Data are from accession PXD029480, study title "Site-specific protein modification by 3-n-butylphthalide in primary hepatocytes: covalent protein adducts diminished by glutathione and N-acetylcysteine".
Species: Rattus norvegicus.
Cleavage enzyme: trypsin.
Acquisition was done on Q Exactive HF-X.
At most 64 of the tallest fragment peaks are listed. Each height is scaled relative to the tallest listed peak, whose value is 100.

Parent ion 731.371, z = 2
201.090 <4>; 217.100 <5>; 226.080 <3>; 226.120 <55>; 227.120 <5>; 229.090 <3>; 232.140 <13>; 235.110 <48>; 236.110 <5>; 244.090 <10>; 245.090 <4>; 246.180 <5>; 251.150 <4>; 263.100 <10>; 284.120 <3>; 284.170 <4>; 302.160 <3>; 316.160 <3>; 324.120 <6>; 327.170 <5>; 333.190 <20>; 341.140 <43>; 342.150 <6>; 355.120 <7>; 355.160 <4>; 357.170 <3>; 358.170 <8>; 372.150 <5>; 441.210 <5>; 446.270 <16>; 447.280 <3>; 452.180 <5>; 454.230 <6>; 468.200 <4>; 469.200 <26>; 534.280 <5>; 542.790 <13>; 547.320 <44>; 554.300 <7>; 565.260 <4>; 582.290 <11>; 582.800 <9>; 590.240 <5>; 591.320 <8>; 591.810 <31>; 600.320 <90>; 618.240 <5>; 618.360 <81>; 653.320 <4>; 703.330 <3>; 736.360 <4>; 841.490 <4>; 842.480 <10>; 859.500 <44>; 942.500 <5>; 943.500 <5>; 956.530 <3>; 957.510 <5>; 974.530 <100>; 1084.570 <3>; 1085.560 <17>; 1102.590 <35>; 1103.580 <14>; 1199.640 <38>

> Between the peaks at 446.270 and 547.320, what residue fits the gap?
The spacing of 101.050 matches threonine (T), whose residue mass is 101.048.

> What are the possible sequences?
- DFPQDQLATLTGR: 99%

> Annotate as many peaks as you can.
232.140	y2+
333.190	y3+
446.270	y4+
547.320	y5+
618.360	y6+
859.500	y8+
974.530	y9+
1102.590	y10+
1199.640	y11+
600.320	y11++
263.100	b2+
316.160	y3-NH3+
841.490	y8-H2O+
842.480	y8-NH3+
956.530	y9-H2O+
957.510	y9-NH3+
1084.570	y10-H2O+
1085.560	y10-NH3+
542.790	y10-H2O++
591.320	y11-H2O++
591.810	y11-NH3++
245.090	b2-H2O+
342.150	b3-H2O+
235.110	a2+
226.120	internal PQ
372.150	internal QDQ
582.290	internal PQDQL